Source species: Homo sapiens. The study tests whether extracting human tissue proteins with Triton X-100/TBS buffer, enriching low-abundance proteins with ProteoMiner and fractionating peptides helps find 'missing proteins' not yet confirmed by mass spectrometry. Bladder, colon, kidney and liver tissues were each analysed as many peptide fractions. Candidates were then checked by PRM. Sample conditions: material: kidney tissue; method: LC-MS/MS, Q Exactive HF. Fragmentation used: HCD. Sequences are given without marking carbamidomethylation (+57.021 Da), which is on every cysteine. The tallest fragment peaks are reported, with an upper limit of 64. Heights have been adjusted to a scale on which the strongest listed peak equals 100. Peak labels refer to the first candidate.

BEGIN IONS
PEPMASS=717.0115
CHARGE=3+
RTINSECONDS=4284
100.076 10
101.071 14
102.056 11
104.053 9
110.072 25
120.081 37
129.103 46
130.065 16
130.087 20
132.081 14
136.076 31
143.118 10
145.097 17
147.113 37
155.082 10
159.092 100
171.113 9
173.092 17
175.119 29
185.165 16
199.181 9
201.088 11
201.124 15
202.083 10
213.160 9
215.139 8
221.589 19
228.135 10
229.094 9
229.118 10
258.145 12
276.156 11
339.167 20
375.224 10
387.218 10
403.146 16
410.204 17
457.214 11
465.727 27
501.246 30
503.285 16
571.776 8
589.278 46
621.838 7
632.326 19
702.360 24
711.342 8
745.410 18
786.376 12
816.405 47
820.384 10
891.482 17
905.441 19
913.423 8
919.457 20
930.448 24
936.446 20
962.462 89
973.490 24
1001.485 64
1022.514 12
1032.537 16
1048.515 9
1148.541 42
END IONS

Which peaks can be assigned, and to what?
[(147.11, "y1+"), (276.16, "y2+"), (375.22, "y3+"), (503.29, "y4+"), (632.33, "y5+"), (745.41, "y6+"), (905.44, "y7+"), (962.46, "y8+"), (1148.54, "y9+"), (387.22, "b3+"), (589.28, "b5+"), (702.36, "b6+"), (816.41, "b7+"), (930.45, "b8+"), (465.73, "b8++"), (1001.49, "b9+"), (501.25, "b9++"), (129.10, "y1-H2O+"), (130.09, "y1-NH3+"), (258.15, "y2-H2O+"), (229.12, "b4-NH3++"), (913.42, "b8-NH3+"), (457.21, "b8-NH3++"), (973.49, "a9+"), (711.34, "precursor-NH3+++"), (228.14, "internal-IN"), (229.09, "internal-NN"), (101.07, "immonium Q"), (102.06, "immonium E"), (104.05, "immonium M"), (159.09, "immonium W")]

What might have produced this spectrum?
RMVSDINNAWGCLEQVEK
Assignment confidence: 99%